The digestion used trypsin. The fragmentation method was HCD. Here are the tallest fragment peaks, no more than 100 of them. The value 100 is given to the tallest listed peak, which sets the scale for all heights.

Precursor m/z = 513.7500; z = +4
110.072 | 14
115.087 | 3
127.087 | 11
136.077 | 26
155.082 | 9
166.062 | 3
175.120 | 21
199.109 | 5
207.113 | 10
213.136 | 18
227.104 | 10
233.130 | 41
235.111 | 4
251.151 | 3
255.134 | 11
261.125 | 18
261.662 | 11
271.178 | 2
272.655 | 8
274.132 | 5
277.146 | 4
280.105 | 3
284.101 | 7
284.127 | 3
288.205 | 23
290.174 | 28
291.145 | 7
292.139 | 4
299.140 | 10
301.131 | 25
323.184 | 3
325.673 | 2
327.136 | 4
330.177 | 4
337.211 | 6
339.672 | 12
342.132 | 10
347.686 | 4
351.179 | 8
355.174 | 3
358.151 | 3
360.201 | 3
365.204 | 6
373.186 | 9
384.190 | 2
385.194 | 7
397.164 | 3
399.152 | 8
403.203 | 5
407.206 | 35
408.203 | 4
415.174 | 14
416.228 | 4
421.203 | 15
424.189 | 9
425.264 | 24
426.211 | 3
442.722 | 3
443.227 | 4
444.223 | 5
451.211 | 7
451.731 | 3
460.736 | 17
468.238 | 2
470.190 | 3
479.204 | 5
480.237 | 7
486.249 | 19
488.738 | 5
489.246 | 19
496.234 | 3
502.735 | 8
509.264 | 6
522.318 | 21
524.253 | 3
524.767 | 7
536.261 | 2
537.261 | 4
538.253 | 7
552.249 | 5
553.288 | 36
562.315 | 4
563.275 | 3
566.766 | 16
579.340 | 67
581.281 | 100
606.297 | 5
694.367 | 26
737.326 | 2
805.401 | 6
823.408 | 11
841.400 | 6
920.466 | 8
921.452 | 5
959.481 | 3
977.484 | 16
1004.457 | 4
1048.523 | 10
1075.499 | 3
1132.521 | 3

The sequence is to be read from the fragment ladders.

Precursor neutral mass is 2050.971 Da (m/z 513.7500, charge state 4+).

y ions in order from the C-terminus, measured from water plus a proton (19.018):
y1 175.120: +156.102 = R
y2 288.205: +113.085 = L/I
y3 425.264: +137.059 = H
y4 522.318: +97.054 = P
y5 579.340: +57.022 = G
y6 694.367: +115.027 = D
y7 823.408: +129.041 = E
y8 920.466: +97.058 = P
y9 977.484: +57.018 = G
y10 1048.523: +71.039 = A
Subtract the last y ion from the whole peptide (MH+): 1003.46 = a stretch of undetermined residues

Reading from the N-terminal end, the b series starts at a proton (1.007):
b? 373.186: +372.179 = a stretch of undetermined residues
b? 444.223: +71.037 = A
b? 581.281: +137.058 = H
b? 841.400: +260.119 = a gap, perhaps L/I + M(+15.99), or P + Y
b? 1004.457: +163.057 = Y
b? 1075.499: +71.042 = A
b? 1132.521: +57.022 = G

Combined: [372.179]AH[260.119]YAGPEDGPHLR. These steps give only the mass of each gap. Mass does not tell L from I, so L stands for either.

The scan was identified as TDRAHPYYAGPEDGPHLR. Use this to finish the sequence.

- TDR: calculated 372.176, observed 372.179
- PY: calculated 260.116, observed 260.119
The peptide's calculated mass is 2050.961 Da.

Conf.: almost certain
Assigned peaks: 110.072 [immonium H]; 127.087 [internal-GP-CO]; 136.077 [immonium Y]; 155.082 [internal-GP]; 175.120 [y(1)]; 199.109 [internal-PE-CO]; 207.113 [internal-YA-CO]; 213.136 [y(3)++]; 227.104 [internal-PE]; 233.130 [internal-PY-CO]; 235.111 [internal-YA]; 251.151 [internal-HL]; 261.125 [internal-PY]; 261.662 [y(4)++]; 271.178 [y(2)-NH3]; 284.127 [internal-GPE]; 288.205 [y(2)]; 290.174 [y(5)++]; 291.145 [b(5)++]; 299.140 [internal-YY-CO]; 327.136 [internal-YY]; 339.672 [b(6)++]; 342.132 [internal-PED]; 347.686 [y(6)++]; 355.174 [b(3)-H2O]; 365.204 [internal-RAH]; 373.186 [b(3)]; 399.152 [internal-GPED]; 403.203 [y(7)-H2O++]; 416.228 [a(4)]; 421.203 [b(7)++]; 424.189 [internal-PYY]; 425.264 [y(3)]; 426.211 [b(4)-H2O]; 444.223 [b(4)]; 451.731 [y(8)-H2O++]; 460.736 [y(8)++]; 480.237 [y(9)-H2O++]; 489.246 [y(9)++]; 502.735 [b(8)++]; 522.318 [y(4)]; 524.767 [y(10)++]; 538.253 [b(9)++]; 552.249 [internal-PYYAG]; 553.288 [a(5)]; 562.315 [y(5)-NH3]; 563.275 [b(5)-H2O]; 566.766 [b(10)++]; 579.340 [y(5)]; 581.281 [b(5)]; 606.297 [y(11)++]; 694.367 [y(6)]; 737.326 [b(13)++]; 805.401 [y(7)-H2O]; 823.408 [y(7)]; 841.400 [b(7)]; 920.466 [y(8)]; 959.481 [y(9)-H2O]; 977.484 [y(9)]; 1004.457 [b(8)]; 1048.523 [y(10)]; 1075.499 [b(9)]; 1132.521 [b(10)]